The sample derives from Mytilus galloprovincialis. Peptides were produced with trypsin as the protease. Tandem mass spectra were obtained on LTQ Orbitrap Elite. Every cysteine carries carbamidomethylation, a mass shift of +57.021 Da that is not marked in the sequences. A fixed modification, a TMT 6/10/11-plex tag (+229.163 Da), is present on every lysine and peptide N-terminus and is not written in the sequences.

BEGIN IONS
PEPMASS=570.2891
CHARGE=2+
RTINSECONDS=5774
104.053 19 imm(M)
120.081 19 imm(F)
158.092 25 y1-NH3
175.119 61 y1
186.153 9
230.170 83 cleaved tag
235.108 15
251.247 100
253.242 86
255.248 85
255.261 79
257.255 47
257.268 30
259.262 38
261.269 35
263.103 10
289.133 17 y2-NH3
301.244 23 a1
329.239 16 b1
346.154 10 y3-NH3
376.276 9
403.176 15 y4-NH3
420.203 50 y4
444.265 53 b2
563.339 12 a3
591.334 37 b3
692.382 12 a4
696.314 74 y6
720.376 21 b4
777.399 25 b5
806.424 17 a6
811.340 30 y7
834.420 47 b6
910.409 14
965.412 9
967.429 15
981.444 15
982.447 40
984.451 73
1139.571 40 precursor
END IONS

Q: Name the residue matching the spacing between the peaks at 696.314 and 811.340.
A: The two peaks differ by 115.026; this matches aspartate (D), residue mass 115.027.

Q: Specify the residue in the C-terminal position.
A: R = arginine.

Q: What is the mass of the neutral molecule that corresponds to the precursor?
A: The value is 1138.564 Da, the product of (m/z − 1.00728) and 2.

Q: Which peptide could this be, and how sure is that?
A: VDFEGGMR (confidence 99%)

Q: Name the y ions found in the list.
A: y1, y4, y6 and y7.